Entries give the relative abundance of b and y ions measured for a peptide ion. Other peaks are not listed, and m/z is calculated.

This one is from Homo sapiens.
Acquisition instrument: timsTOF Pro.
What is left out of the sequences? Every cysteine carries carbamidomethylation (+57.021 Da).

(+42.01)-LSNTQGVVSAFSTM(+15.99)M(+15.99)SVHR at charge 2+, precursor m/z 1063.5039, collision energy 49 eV
peak 312.178 I=0.48 y2
peak 357.177 I=0.63 b3
peak 411.246 I=0.92 y3
peak 458.225 I=0.62 b4
peak 498.278 I=0.75 y4
peak 586.283 I=0.69 b5
peak 643.305 I=0.89 b6
peak 645.314 I=0.45 y5
peak 742.373 I=0.75 b7
peak 792.349 I=0.12 y6
peak 841.441 I=0.30 b8
peak 893.397 I=0.12 y7
peak 928.473 I=0.40 b9
peak 980.429 I=0.23 y8
peak 999.511 I=1.00 b10
peak 1127.497 I=0.47 y9
peak 1198.534 I=0.28 y10
peak 1285.566 I=0.56 y11
peak 1384.635 I=0.22 y12
peak 1540.725 I=0.44 y14

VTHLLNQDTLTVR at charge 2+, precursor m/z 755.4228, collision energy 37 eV
peak 338.182 I=1.00 b3
peak 375.235 I=0.44 y3
peak 451.266 I=0.27 b4
peak 564.350 I=0.58 b5
peak 589.367 I=0.32 y5
peak 678.393 I=0.26 b6
peak 704.394 I=0.16 y6
peak 806.452 I=0.24 b7
peak 832.452 I=0.21 y7
peak 921.479 I=0.24 b8
peak 946.495 I=0.30 y8
peak 1059.579 I=0.62 y9
peak 1135.611 I=0.06 b10
peak 1172.663 I=0.19 y10

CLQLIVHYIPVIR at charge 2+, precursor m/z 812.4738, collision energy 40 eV
peak 274.122 I=0.50 b2
peak 402.181 I=0.86 b3
peak 484.324 I=1.00 y4
peak 515.265 I=0.36 b4
peak 597.408 I=0.21 y5
peak 727.417 I=0.41 b6
peak 760.472 I=0.32 y6
peak 864.476 I=0.18 b7
peak 897.531 I=0.36 y7
peak 996.599 I=0.31 y8
peak 1027.539 I=0.27 b8

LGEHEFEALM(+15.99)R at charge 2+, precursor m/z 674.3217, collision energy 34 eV
peak 322.154 I=0.14 y2
peak 435.238 I=0.85 y3
peak 437.214 I=0.94 b4
peak 566.257 I=0.69 b5
peak 635.318 I=0.59 y5
peak 713.325 I=1.00 b6
peak 782.387 I=0.59 y6
peak 842.368 I=0.30 b7
peak 911.429 I=0.36 y7
peak 913.405 I=0.41 b8
peak 1026.489 I=0.12 b9
peak 1234.552 I=0.40 y10

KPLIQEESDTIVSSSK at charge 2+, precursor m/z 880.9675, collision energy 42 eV
peak 321.177 I=0.51 y3
peak 339.239 I=0.30 b3
peak 408.209 I=1.00 y4
peak 452.323 I=0.38 b4
peak 507.277 I=0.26 y5
peak 580.382 I=0.39 b5
peak 709.424 I=0.25 b6
peak 721.409 I=0.06 y7
peak 836.436 I=0.14 y8
peak 838.467 I=0.27 b7
peak 923.468 I=0.54 y9
peak 925.499 I=0.29 b8
peak 1040.526 I=0.25 b9
peak 1052.511 I=0.14 y10
peak 1141.573 I=0.18 b10
peak 1181.553 I=0.27 y11
peak 1254.658 I=0.26 b11
peak 1309.612 I=0.19 y12
peak 1353.726 I=0.46 b12
peak 1422.696 I=0.15 y13
peak 1632.833 I=0.21 y15

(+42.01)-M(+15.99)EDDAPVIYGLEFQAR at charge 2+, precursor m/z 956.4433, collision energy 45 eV
peak 246.156 I=0.38 y2
peak 319.096 I=0.34 b2
peak 374.215 I=0.28 y3
peak 434.123 I=0.25 b3
peak 521.283 I=0.31 y4
peak 549.150 I=0.78 b4
peak 620.187 I=0.44 b5
peak 650.326 I=0.26 y5
peak 717.240 I=0.33 b6
peak 763.410 I=0.29 y6
peak 816.308 I=0.32 b7
peak 820.431 I=1.00 y7
peak 929.392 I=0.23 b8
peak 983.495 I=0.45 y8
peak 1096.579 I=0.25 y9
peak 1195.647 I=0.13 y10
peak 1292.700 I=0.25 y11
peak 1363.737 I=0.05 y12

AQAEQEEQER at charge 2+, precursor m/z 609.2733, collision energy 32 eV
peak 271.140 I=1.00 b3
peak 432.220 I=0.79 y3
peak 561.263 I=0.65 y4
peak 690.305 I=0.68 y5
peak 818.364 I=0.34 y6
peak 947.406 I=0.57 y7
peak 1018.444 I=0.30 y8

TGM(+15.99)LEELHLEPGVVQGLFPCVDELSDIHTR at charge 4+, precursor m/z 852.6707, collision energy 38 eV
peak 263.658 I=0.27 y4(2+)
peak 276.167 I=0.41 y2
peak 306.112 I=0.60 b3
peak 364.688 I=0.17 y6(2+)
peak 413.226 I=0.25 y3
peak 419.196 I=0.29 b4
peak 421.230 I=0.29 y7(2+)
peak 464.216 I=0.17 b8(2+)
peak 485.751 I=0.12 y8(2+)
peak 526.310 I=0.24 y4
peak 543.265 I=0.25 y9(2+)
peak 548.238 I=0.44 b5
peak 585.279 I=0.46 b10(2+)
peak 633.805 I=0.29 b11(2+)
peak 641.337 I=0.27 y5
peak 662.316 I=0.36 b12(2+)
peak 672.814 I=0.35 y11(2+)
peak 677.281 I=0.24 b6
peak 711.850 I=0.39 b13(2+)
peak 721.341 I=1.00 y12(2+)
peak 728.369 I=0.81 y6
peak 761.385 I=0.38 b14(2+)
peak 790.365 I=0.35 b7
peak 794.875 I=0.34 y13(2+)
peak 825.414 I=0.17 b15(2+)
peak 841.453 I=0.42 y7
peak 853.925 I=0.31 b16(2+)
peak 879.928 I=0.38 y15(2+)
peak 910.467 I=0.33 b17(2+)
peak 927.424 I=0.24 b8
peak 943.957 I=0.30 y16(2+)
peak 970.495 I=0.32 y8
peak 984.001 I=0.14 b18(2+)
peak 993.491 I=0.37 y17(2+)
peak 1032.527 I=0.18 b19(2+)
peak 1040.508 I=0.11 b9
peak 1043.025 I=0.20 y18(2+)
peak 1085.522 I=0.23 y9
peak 1120.062 I=0.27 y20(2+)
peak 1162.077 I=0.22 b21(2+)
peak 1169.551 I=0.11 b10
peak 1184.584 I=0.25 y21(2+)
peak 1184.591 I=0.20 y10
peak 1266.604 I=0.05 b11
peak 1422.693 I=0.05 b13
peak 1441.674 I=0.28 y12
peak 1441.683 I=0.23 b26(2+)
peak 1588.742 I=0.05 y13

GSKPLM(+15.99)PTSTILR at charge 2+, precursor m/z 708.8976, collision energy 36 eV
peak 370.208 I=0.45 b4
peak 483.293 I=0.49 b5
peak 502.335 I=0.32 y4
peak 589.367 I=0.41 y5
peak 630.328 I=1.00 b6
peak 690.414 I=0.33 y6
peak 787.467 I=0.90 y7
peak 828.428 I=0.29 b8
peak 934.503 I=0.41 y8
peak 1047.587 I=0.27 y9
peak 1129.592 I=0.30 b11
peak 1144.639 I=0.51 y10

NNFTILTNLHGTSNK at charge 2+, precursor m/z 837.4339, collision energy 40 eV
peak 229.093 I=0.80 b2
peak 261.156 I=0.54 y2
peak 348.188 I=0.51 y3
peak 376.162 I=0.81 b3
peak 449.235 I=0.48 y4
peak 477.209 I=0.77 b4
peak 506.257 I=0.67 y5
peak 590.293 I=0.44 b5
peak 643.316 I=0.69 y6
peak 703.377 I=0.52 b6
peak 756.400 I=0.09 y7
peak 870.443 I=0.30 y8
peak 971.490 I=0.43 y9
peak 1031.552 I=0.23 b9
peak 1084.575 I=1.00 y10
peak 1197.659 I=0.09 y11
peak 1298.706 I=0.25 y12
peak 1326.680 I=0.18 b12

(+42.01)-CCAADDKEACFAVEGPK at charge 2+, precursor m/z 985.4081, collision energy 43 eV
peak 244.166 I=0.36 y2
peak 301.187 I=0.37 y3
peak 363.079 I=0.34 b2
peak 430.230 I=0.50 y4
peak 434.116 I=1.00 b3
peak 505.153 I=0.20 b4
peak 529.298 I=0.81 y5
peak 600.335 I=0.51 y6
peak 620.180 I=0.44 b5
peak 735.207 I=0.69 b6
peak 747.404 I=0.45 y7
peak 907.434 I=0.19 y8
peak 978.471 I=0.78 y9
peak 1063.382 I=0.38 b9
peak 1107.514 I=0.45 y10
peak 1235.609 I=0.09 y11
peak 1350.636 I=0.09 y12
peak 1536.700 I=0.08 y14